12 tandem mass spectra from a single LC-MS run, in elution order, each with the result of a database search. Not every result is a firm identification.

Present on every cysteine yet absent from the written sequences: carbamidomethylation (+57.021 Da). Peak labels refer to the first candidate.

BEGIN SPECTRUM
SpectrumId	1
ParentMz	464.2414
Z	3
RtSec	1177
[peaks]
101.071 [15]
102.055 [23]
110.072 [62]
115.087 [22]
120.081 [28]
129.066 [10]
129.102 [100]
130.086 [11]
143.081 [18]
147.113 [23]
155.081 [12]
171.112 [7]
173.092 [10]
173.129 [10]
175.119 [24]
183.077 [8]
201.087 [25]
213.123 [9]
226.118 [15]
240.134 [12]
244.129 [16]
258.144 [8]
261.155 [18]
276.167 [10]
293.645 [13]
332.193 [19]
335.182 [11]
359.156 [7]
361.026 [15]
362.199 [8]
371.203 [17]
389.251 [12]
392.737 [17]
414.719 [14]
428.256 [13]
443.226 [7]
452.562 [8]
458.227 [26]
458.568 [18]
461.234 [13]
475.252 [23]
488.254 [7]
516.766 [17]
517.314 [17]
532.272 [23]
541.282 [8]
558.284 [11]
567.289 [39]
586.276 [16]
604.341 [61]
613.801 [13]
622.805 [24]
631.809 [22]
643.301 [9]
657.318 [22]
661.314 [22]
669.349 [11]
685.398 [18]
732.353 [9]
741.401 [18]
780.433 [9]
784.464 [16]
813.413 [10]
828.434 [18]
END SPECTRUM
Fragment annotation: y1 = 175.119, y2 = 276.167, y3 = 389.251, y4 = 517.314, y5 = 604.341, y6 = 741.401, y6++ = 371.203, y7 = 828.434, y7++ = 414.719, y8++ = 488.254, y9++ = 516.766, y10++ = 567.289, y11++ = 631.809, b2 = 258.144, b10++ = 558.284, y6-H2O++ = 362.199, y11-H2O++ = 622.805, b2-H2O = 240.134, precursor-NH3+++ = 458.568, Q immonium = 101.071, E immonium = 102.055, H immonium = 110.072, F immonium = 120.081
Plausible peptides:
* KETGFSHSQITR (99%)
Modified residues: none
Mass error: +1.6 ppm
Backbone bonds with an ion: 11 of 11
Source protein: Calcineurin B homologous protein 1 (CHP1, Q99653)
Taxon: Homo sapiens

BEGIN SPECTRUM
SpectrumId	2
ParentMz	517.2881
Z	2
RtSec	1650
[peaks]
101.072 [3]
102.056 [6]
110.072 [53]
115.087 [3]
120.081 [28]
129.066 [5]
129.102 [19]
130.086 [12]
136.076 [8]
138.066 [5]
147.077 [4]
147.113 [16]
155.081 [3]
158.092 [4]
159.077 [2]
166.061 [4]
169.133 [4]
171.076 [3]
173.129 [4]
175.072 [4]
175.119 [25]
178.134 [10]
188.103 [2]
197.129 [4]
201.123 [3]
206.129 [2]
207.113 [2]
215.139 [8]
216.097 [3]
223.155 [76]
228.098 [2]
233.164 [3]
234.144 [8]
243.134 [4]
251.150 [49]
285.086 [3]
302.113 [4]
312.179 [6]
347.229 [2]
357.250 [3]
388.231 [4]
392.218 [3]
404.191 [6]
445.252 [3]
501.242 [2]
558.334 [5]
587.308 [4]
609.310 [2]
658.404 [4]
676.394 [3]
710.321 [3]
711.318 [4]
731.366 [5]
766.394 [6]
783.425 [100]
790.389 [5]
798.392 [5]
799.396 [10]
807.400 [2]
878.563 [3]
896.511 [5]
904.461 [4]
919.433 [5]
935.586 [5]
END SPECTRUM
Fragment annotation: y1 = 175.119, y2 = 312.179, y4 = 587.308, y6 = 783.425, y6++ = 392.218, y7 = 896.511, b2 = 251.150, y1-NH3 = 158.092, y6-NH3 = 766.394, a2 = 223.155, int(PV-CO) = 169.133, int(PV) = 197.129, Q immonium = 101.072, H immonium = 110.072, F immonium = 120.081
Plausible peptides:
* HLPVFQHR (98%)
Modified residues: none
Mass error: -0.1 ppm
Backbone bonds with an ion: 5 of 7
Source protein: Deaminated glutathione amidase (NIT1, Q86X76)
Taxon: Homo sapiens

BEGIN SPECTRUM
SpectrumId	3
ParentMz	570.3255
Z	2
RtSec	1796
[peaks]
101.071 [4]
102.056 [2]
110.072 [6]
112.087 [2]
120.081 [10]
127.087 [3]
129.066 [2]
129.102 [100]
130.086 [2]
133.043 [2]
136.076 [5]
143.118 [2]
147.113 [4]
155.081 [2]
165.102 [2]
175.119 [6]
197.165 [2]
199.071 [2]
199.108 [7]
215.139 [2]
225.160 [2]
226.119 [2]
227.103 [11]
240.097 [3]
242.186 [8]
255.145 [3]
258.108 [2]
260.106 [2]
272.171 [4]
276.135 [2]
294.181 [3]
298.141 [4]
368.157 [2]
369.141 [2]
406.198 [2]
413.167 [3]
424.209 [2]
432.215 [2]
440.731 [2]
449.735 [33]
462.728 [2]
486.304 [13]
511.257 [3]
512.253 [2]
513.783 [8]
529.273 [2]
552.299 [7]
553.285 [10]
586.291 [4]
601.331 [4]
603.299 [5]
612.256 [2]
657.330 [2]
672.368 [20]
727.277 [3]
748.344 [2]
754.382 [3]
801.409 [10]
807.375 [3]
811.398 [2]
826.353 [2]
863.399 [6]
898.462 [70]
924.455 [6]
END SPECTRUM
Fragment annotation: y1 = 175.119, y2 = 272.171, y4 = 486.304, y5 = 601.331, y6 = 672.368, y7 = 801.409, y8 = 898.462, y8++ = 449.735, y9++ = 513.783, b2 = 242.186, y2-NH3 = 255.145, y8-H2O++ = 440.731, b2-NH3 = 225.160, int(PE-CO) = 199.108, int(TL) = 215.139, int(PE) = 227.103, int(PEA) = 298.141, int(PEAD) = 413.167, E immonium = 102.056, R-NH3 immonium = 112.087
Plausible peptides:
* LKPEADTLPR (99%)
Modified residues: none
Mass error: +1.6 ppm
Backbone bonds with an ion: 8 of 9
Source protein: Hepatic and glial cell adhesion molecule (HEPACAM, Q14CZ8)
Taxon: Homo sapiens

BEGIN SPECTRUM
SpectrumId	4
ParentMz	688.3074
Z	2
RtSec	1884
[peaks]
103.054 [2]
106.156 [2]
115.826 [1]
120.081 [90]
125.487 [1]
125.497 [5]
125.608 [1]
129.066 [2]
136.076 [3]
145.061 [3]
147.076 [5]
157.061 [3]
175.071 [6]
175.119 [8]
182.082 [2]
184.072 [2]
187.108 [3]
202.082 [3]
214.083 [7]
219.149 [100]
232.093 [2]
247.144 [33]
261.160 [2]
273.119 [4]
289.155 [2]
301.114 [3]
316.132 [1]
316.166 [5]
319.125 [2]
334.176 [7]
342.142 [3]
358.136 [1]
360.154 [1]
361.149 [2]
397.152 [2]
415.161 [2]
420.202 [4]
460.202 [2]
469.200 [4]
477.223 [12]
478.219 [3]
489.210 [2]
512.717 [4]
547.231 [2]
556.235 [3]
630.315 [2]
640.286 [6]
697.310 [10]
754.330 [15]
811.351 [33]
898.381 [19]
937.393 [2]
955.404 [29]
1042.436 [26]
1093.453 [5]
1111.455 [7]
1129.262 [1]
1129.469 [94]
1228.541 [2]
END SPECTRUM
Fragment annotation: y1 = 175.119, y4 = 420.202, y5 = 477.223, y6 = 640.286, y7 = 697.310, y8 = 754.330, y9 = 811.351, y10 = 898.381, y11 = 955.404, y12 = 1042.436, y13 = 1129.469, y14 = 1228.541, b2 = 247.144, b3 = 334.176, y11-H2O = 937.393, y11-H2O++ = 469.200, y12-H2O++ = 512.717, y13-H2O = 1111.455, y13-H2O++ = 556.235, b3-H2O = 316.166, a2 = 219.149, int(SG) = 145.061, int(SS-CO) = 147.076, int(SS-H2O) = 157.061, int(SS) = 175.071, int(GSG-H2O) = 184.072, int(VS) = 187.108, int(GSG) = 202.082, int(SSG-H2O) = 214.083, int(SSG) = 232.093, int(SSGS) = 319.125, F immonium = 120.081, Y immonium = 136.076
Plausible peptides:
* FVSSGSGGGYGGGMR (99%)
Modified residues: none
Mass error: +1.2 ppm
Backbone bonds with an ion: 12 of 14
Source protein: Keratin, type I cytoskeletal 15 (KRT15, P19012)
Taxon: Homo sapiens

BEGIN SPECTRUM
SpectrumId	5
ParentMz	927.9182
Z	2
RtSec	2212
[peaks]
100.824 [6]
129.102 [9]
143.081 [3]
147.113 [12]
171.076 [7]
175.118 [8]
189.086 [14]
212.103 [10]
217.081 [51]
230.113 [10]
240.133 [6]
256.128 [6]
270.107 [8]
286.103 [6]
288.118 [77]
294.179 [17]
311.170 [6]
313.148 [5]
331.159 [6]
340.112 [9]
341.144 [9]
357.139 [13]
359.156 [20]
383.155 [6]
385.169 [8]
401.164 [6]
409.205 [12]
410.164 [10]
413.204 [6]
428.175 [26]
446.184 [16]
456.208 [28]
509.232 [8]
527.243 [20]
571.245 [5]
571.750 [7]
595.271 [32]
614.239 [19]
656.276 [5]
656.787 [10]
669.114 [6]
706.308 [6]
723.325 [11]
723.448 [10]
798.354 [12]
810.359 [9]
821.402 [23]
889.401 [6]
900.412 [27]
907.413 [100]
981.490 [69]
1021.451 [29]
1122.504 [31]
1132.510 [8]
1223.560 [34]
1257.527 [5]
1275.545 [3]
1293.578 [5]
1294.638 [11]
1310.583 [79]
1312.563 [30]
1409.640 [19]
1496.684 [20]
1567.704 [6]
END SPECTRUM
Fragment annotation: y1 = 147.113, y5 = 723.325, y7 = 907.413, y8 = 1021.451, y12 = 1567.704, b3 = 288.118, y1-H2O = 129.102, y7-H2O = 889.401, b3-H2O = 270.107, int(ENSP) = 428.175
Plausible peptides:
* EGTFRNENSPEMCRK (80%)
* EGTFRNENPSEMCRK (10%)
The order of two neighbouring residues is in doubt.

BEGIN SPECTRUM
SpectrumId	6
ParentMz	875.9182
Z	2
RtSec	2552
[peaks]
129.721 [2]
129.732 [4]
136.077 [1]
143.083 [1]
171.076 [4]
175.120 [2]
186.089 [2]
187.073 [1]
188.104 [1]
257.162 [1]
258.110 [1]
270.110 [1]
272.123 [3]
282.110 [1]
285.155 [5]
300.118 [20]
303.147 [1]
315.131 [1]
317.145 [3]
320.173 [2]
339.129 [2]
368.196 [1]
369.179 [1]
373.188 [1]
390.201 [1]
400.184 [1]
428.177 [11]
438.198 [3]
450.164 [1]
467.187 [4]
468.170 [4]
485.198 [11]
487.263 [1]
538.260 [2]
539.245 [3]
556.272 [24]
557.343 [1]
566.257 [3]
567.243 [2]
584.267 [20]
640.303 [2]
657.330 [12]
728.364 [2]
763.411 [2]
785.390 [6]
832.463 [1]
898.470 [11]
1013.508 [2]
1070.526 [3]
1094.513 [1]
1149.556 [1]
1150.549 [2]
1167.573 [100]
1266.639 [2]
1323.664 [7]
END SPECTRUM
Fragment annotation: y3 = 390.201, y10 = 1167.573, y11 = 1323.664, b4 = 428.177, b5 = 584.267, y2-H2O = 257.162, y10-H2O = 1149.556, y10-NH3 = 1150.549, b5-H2O = 566.257, b5-NH3 = 567.243, b10-H2O = 1070.526, a4 = 400.184
Plausible peptides:
* ENSPRRGGSFLCDQK (60%)

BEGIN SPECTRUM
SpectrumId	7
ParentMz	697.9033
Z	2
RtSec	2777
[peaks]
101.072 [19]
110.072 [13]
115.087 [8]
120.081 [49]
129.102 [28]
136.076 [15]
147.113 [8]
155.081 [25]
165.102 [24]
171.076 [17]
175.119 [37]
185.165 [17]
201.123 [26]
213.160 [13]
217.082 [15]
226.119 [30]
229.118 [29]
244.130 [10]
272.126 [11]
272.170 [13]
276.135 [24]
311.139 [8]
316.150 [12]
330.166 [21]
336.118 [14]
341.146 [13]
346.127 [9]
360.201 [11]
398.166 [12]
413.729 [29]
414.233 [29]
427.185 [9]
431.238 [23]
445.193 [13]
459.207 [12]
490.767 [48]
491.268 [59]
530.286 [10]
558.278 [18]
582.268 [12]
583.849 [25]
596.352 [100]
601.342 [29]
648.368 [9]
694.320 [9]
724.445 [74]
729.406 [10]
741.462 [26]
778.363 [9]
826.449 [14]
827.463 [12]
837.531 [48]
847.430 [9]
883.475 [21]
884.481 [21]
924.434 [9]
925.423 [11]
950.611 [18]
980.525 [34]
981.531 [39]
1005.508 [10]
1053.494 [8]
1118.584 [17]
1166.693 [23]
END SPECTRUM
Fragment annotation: y1 = 175.119, y2 = 272.170, y5 = 596.352, y6 = 724.445, y7 = 837.531, y8 = 950.611, y10 = 1166.693, y10++ = 583.849, y11++ = 648.368, b2 = 229.118, b3 = 316.150, b4 = 445.193, b5 = 558.278, b4-H2O = 427.185, a2 = 201.123, a5 = 530.286, int(SEL) = 330.166, int(ESE) = 346.127, int(ESEL) = 459.207
Plausible peptides:
* VESELIKPINPR (99%)
Modified residues: none
Mass error: -0.6 ppm
Backbone bonds with an ion: 9 of 11
Source protein: Vitamin K-dependent protein S (PROS1, P07225)
Taxon: Homo sapiens

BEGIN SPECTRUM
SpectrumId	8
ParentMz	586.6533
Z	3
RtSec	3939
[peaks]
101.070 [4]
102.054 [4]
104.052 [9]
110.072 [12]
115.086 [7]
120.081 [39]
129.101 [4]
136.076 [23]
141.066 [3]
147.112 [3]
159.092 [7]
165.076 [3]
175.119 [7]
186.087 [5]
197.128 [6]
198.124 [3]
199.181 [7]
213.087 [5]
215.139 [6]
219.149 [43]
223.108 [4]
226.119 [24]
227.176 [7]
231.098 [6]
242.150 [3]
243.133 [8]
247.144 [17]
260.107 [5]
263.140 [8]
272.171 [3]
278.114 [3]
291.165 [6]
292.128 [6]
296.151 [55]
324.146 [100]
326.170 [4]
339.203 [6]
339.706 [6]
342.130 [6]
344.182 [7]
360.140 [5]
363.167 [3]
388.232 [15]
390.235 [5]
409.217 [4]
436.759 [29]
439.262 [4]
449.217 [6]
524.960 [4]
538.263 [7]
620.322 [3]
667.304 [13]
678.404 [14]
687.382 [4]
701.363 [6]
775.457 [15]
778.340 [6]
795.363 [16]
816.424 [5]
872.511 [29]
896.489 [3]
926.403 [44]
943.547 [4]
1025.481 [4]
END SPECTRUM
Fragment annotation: y1 = 175.119, y6 = 678.404, y6++ = 339.706, y7 = 775.457, y7++ = 388.232, y8 = 872.511, y8++ = 436.759, y9 = 943.547, y15+++ = 524.960, b2 = 186.087, int(LGA) = 242.150, int(GAY) = 292.128, int(PQL) = 339.203, int(GAYA) = 363.167, Q immonium = 101.070, H immonium = 110.072, Y immonium = 136.076
Plausible peptides:
* ANPQLGAYAPPPHVIGR (90%)
Modified residues: none
Mass error: +0.4 ppm
Backbone bonds with an ion: 6 of 16
Source protein: Apolipoprotein L2 (APOL2, Q9BQE5)
Taxon: Homo sapiens
Apparently also in the isolation window: FVMQEEFSR, 2+, precursor 586.77. Ions: b2 = 247.144, y3 = 409.217, y4 = 538.263, y5 = 667.304, y6 = 795.363, y7 = 926.403

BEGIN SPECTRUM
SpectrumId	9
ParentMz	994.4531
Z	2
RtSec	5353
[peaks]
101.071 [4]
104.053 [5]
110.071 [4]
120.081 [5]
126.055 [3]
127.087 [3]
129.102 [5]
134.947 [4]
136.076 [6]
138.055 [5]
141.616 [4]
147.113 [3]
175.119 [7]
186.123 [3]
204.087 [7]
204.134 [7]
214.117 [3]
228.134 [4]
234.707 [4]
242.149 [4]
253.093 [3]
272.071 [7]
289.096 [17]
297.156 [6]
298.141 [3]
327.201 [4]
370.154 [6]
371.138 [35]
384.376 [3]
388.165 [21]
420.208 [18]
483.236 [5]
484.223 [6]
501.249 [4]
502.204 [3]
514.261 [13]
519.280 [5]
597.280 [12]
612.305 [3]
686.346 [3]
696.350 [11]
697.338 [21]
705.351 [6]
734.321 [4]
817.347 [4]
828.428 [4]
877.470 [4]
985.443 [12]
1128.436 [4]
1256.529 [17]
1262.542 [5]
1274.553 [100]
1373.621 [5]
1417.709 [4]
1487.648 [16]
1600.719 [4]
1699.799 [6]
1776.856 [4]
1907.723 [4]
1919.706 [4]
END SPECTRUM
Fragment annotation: y1 = 147.113, y4 = 514.261, y7 = 817.347, y11 = 1274.553, y12 = 1373.621, y13 = 1487.648, y14 = 1600.719, y15 = 1699.799, b2 = 289.096, b3 = 388.165, b4 = 501.249, y1-H2O = 129.102, y11-H2O = 1256.529, b2-NH3 = 272.071, b3-H2O = 370.154, b3-NH3 = 371.138, b4-H2O = 483.236, b4-NH3 = 484.223, b5-H2O = 597.280, b6-H2O = 696.350, b6-NH3 = 697.338, a1 = 101.071, precursor-H2O++ = 985.443, int(NV-CO) = 186.123, int(NV) = 214.117, int(IN) = 228.134, int(DH) = 253.093, int(VIN) = 327.201, M immonium = 104.053, H immonium = 110.071
Plausible peptides:
* QCVINVPSLCGMDHTEK (99%)
Modified residues: only the fixed ones
Mass error: -2.3 ppm
Backbone bonds with an ion: 8 of 16
Source protein: Protein kinase C alpha type (PRKCA, P17252)
Taxon: Homo sapiens

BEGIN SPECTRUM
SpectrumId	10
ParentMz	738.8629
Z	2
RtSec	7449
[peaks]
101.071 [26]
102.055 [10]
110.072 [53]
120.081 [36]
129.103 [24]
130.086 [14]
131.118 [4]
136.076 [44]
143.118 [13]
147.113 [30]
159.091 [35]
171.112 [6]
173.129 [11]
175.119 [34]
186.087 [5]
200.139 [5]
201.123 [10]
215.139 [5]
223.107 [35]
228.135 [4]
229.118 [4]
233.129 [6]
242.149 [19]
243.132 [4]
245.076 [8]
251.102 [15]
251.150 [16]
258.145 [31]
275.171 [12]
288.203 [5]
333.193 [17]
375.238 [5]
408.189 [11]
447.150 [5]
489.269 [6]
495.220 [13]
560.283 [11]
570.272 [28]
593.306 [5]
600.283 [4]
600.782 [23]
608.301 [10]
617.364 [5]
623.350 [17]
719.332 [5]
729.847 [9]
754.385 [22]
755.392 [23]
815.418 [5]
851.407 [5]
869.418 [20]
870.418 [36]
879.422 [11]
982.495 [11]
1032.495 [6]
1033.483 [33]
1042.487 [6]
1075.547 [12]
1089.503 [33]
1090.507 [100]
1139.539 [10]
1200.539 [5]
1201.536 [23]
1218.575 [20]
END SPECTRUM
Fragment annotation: y1 = 147.113, y2 = 333.193, y6 = 869.418, y7 = 982.495, y8++ = 560.283, b2 = 245.076, b4 = 495.220, b5 = 608.301, y1-H2O = 129.103, y1-NH3 = 130.086, y6-H2O = 851.407, b6-H2O = 719.332, a1 = 102.055, precursor-H2O++ = 729.847, int(PFY) = 408.189, H immonium = 110.072, F immonium = 120.081, Y immonium = 136.076, W immonium = 159.091
Plausible peptides:
* EDLHLEPFYWK (98%)
Modified residues: none
Mass error: +1.8 ppm
Backbone bonds with an ion: 6 of 10
Source protein: Laminin subunit alpha-2 (LAMA2, P24043)
Taxon: Homo sapiens

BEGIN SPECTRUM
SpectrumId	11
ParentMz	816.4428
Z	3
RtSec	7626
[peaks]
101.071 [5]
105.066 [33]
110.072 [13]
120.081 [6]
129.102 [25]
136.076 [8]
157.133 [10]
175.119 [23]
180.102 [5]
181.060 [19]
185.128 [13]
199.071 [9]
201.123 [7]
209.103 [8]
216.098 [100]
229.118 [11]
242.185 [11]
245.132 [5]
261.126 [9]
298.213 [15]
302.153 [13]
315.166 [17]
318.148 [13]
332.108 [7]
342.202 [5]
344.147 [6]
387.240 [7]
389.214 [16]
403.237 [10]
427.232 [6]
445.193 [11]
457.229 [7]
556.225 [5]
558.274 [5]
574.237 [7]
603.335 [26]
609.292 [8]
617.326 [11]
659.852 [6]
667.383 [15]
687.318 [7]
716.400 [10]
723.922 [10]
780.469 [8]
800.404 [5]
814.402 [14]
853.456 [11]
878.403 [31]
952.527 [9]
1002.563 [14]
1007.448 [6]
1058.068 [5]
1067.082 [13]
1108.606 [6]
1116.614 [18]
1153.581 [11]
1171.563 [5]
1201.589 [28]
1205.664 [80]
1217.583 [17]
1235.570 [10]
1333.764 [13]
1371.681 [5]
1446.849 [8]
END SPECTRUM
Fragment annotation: y1 = 175.119, y3 = 389.214, y5 = 617.326, y6 = 716.400, y7 = 853.456, y7++ = 427.232, y8 = 952.527, y10 = 1108.606, y11 = 1205.664, y11++ = 603.335, y12 = 1333.764, y12++ = 667.383, y13 = 1446.849, y13++ = 723.922, y14++ = 780.469, y18++ = 1002.563, y19++ = 1067.082, y20++ = 1116.614, b2 = 216.098, b3 = 315.166, y19-H2O++ = 1058.068, b2-NH3 = 199.071, int(VE-CO) = 201.123, int(VE) = 229.118, int(LK) = 242.185, int(TDD) = 332.108, int(DLI) = 342.202, int(DDL) = 344.147, int(VETD) = 445.193, int(DDLI) = 457.229, Q immonium = 101.071, H immonium = 110.072
Plausible peptides:
* SQVETDDLILKPGVVHVIDVDR (99%)
Modified residues: none
Mass error: -0.1 ppm
Backbone bonds with an ion: 14 of 21
Source protein: Aquaporin-4 (AQP4, P55087)
Taxon: Homo sapiens

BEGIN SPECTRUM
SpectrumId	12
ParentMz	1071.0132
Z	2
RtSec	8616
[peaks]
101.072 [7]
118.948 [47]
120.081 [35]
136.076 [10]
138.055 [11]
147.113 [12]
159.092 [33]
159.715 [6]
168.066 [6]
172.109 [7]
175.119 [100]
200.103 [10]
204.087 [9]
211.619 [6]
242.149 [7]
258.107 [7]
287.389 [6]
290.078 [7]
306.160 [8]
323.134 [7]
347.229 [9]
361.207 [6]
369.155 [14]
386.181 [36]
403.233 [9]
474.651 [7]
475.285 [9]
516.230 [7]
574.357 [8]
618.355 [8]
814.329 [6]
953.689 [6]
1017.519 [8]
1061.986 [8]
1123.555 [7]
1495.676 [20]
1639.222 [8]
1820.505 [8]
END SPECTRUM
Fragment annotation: y1 = 147.113, y3 = 347.229, y4 = 475.285, y5 = 574.357, y9 = 1123.555, y12 = 1495.676, b2 = 200.103, b3 = 386.181, b3-NH3 = 369.155, b4-NH3 = 516.230, a1 = 101.072, a2 = 172.109, precursor-H2O++ = 1061.986, int(EQ) = 258.107, F immonium = 120.081, Y immonium = 136.076, W immonium = 159.092
Plausible peptides:
* QAWFIENEEQEYVQTVK (99%)
Modified residues: none
Mass error: +0.3 ppm
Backbone bonds with an ion: 8 of 16
Source protein: Annexin A1 (ANXA1, P04083)
Taxon: Homo sapiens

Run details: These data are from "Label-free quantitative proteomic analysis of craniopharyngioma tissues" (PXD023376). Species: Homo sapiens. Conditions of this sample: material: tumor tissue; clinical group: adamantinomatous craniopharyngioma. The proteins underwent trypsin digestion. The measurements used Q Exactive Plus as the mass spectrometer and HCD for fragmentation.